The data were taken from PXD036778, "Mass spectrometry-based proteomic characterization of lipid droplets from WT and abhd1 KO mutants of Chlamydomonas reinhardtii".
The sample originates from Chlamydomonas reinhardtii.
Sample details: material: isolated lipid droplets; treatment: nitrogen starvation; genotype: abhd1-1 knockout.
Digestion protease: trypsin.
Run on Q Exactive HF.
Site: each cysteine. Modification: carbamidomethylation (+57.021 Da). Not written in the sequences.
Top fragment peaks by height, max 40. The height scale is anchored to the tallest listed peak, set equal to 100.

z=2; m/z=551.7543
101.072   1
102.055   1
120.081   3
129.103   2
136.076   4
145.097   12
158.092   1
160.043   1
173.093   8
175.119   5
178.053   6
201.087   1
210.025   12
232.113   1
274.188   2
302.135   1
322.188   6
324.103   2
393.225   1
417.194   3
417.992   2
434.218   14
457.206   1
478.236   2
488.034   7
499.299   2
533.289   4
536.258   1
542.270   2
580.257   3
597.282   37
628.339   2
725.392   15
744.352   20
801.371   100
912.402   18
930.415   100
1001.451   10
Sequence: TAEGFYCVR
Estimated confidence: 0.99
Modifications: only the fixed ones | Formula: C48H71N13O15S | Theoretical neutral mass: 1101.4913 Da | Order taken from the database: none
Identified fragments:
102.06 → immonium E
120.08 → immonium F
136.08 → immonium Y
145.10 → a2
158.09 → y1-NH3
173.09 → b2
175.12 → y1
201.09 → internal AE
274.19 → y2
302.14 → b3
324.10 → internal YC
417.19 → y3-NH3
434.22 → y3
580.26 → y4-NH3
597.28 → y4
744.35 → y5
801.37 → y6
912.40 → y7-H2O
930.42 → y7
1001.45 → y8